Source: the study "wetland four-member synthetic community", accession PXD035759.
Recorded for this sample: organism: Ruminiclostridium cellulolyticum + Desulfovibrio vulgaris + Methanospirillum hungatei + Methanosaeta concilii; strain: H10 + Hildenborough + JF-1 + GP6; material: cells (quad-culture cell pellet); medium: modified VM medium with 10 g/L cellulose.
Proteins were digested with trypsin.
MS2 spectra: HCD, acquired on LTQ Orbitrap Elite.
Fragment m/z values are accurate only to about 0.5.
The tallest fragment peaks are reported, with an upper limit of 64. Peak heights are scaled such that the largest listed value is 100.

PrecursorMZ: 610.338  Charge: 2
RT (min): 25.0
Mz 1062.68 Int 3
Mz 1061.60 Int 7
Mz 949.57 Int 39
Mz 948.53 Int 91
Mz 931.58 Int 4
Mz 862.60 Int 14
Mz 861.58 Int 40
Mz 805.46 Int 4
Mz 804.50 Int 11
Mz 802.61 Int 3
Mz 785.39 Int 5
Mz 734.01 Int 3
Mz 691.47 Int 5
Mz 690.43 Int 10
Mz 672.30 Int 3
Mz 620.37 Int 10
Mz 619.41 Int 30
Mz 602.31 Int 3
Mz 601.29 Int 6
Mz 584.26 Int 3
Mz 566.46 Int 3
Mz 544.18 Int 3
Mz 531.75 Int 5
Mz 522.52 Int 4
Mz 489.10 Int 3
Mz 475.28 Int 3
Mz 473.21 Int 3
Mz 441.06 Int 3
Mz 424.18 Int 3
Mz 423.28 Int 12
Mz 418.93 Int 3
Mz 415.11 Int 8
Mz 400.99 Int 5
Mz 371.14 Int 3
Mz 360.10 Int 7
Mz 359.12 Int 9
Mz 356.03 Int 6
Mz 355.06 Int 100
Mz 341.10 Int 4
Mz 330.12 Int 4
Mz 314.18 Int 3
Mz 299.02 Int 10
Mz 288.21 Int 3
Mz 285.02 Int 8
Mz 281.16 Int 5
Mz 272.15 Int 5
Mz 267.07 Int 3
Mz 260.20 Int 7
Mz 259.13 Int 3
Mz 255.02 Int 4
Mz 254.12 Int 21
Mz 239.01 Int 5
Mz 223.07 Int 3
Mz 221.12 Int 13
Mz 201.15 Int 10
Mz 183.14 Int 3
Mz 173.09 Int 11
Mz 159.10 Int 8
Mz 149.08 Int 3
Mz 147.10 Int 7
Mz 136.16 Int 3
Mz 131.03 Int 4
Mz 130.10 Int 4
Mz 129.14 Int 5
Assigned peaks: 948.53 = y9; 861.58 = y8; 949.57 = y9 13C; 619.41 = y5; 254.12 = b3-18; 862.60 = y8 13C; 423.28 = y3; 804.50 = y7; 690.43 = y6; 620.37 = y5 13C; 359.12 = b4; 159.10 = b2; 260.20 = y2; 1061.60 = y10; 147.10 = y1; 272.15 = b3; 691.47 = y6 13C; 129.14 = y1-18; 805.46 = y7 13C; 931.58 = y9-17; 131.03 = a2; 341.10 = b4-18; 1062.68 = y10 13C; 424.18 = y3 13C; 136.16 = immonium Y; 584.26 = b7-17
Plausible peptides:
1. ASISGNAPVYLK (confidence 0.99)
Molecular formula: C55H90N14O17; Intensity explained: 56%; Bonds covered: 9 of 11; Organism: Ruminiclostridium cellulolyticum; Termini: one end was not made by the enzyme; Residues whose order the peaks leave open: A1-S2, P8-V9